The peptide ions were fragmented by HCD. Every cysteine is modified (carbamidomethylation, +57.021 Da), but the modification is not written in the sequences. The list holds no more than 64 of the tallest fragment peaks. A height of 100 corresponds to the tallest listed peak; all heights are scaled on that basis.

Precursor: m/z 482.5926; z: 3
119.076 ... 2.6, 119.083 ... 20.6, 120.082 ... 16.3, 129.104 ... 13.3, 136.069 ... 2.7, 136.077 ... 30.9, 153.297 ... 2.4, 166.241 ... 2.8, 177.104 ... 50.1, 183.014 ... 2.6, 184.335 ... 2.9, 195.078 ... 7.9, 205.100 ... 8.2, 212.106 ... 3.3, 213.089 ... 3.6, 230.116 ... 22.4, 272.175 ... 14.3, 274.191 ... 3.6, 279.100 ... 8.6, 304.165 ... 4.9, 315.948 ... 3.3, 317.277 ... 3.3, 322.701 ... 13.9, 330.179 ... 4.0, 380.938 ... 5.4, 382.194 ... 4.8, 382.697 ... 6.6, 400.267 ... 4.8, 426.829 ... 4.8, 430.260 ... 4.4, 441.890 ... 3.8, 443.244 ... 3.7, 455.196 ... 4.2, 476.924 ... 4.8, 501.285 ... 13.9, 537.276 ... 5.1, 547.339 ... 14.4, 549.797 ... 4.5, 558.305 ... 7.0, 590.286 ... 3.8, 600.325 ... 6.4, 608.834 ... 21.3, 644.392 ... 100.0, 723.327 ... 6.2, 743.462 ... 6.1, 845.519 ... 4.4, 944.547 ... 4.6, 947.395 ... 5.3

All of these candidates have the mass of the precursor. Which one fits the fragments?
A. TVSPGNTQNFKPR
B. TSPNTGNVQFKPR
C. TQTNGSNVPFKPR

The answer is C.

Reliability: 99%
Assigned peaks:
644.392: y5
230.116: b2
608.834: y11²⁺
120.082: Imm-F
547.339: y4
272.175: y2
322.701: y5²⁺
501.285: y9²⁺
558.305: y10²⁺
600.325: y11-NH3²⁺
743.462: y6
476.924: precursor-NH3³⁺
400.267: y3
944.547: y8
549.797: y10-NH3²⁺
213.089: b2-NH3
212.106: b2-H2O